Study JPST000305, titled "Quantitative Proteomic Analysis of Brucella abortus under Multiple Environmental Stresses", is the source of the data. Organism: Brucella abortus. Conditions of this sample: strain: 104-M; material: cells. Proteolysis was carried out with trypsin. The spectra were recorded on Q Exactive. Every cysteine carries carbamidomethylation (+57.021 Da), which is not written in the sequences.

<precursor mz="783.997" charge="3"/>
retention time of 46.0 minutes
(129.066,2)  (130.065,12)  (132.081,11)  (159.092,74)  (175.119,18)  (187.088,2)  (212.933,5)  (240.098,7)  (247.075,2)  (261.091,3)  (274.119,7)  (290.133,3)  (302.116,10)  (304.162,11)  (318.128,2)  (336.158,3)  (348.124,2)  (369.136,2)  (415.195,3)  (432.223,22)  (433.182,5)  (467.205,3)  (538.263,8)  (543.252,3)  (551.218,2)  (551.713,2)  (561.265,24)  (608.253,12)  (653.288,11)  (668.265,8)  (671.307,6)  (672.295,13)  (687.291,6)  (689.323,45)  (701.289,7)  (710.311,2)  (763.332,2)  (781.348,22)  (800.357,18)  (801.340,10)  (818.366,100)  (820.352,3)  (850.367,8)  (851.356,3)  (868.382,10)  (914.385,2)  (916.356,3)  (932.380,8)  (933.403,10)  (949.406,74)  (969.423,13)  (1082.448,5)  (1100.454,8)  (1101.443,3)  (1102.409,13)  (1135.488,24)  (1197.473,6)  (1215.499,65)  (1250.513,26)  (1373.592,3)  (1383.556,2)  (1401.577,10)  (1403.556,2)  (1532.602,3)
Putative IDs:
- IGETHDGASTMDWMEQEQER: very high, 99%
Modifications: none
Theoretical neutral mass: 2348.9638 Da
Share of listed intensity explained: 84%
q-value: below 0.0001
Source protein: Elongation factor G (fusA, Q57CQ5)
Position in protein: 40-59
Stretches of unproven order: I1-H5
Explained peaks: 818.366 y6, 159.092 immonium W, 949.406 y7, 1215.499 b12, 689.323 y5, 1250.513 y9, 1135.488 y8, 561.265 y4, 781.348 b8, 432.223 y3, 175.119 y1, 800.357 y6-H2O, 969.423 b10, 672.295 y5-NH3, 608.253 b12 2+, 304.162 y2, 653.288 b6, 1401.577 b13, 868.382 b9, 801.340 y6-NH3, 302.116 internal DW, 538.263 b5, 932.380 y7-NH3, 850.367 b9-H2O, 701.289 b13 2+, 274.119 internal DW-CO, 671.307 y5-H2O, 261.091 internal ME, 415.195 y3-NH3, 290.133 internal WM-CO, 543.252 y4-H2O, 336.158 y5-H2O 2+, 129.066 internal GA, 1383.556 b13-H2O, 348.124 internal TMD, 710.311 b7, 763.332 b8-H2O, 247.075 internal MD, 318.128 internal WM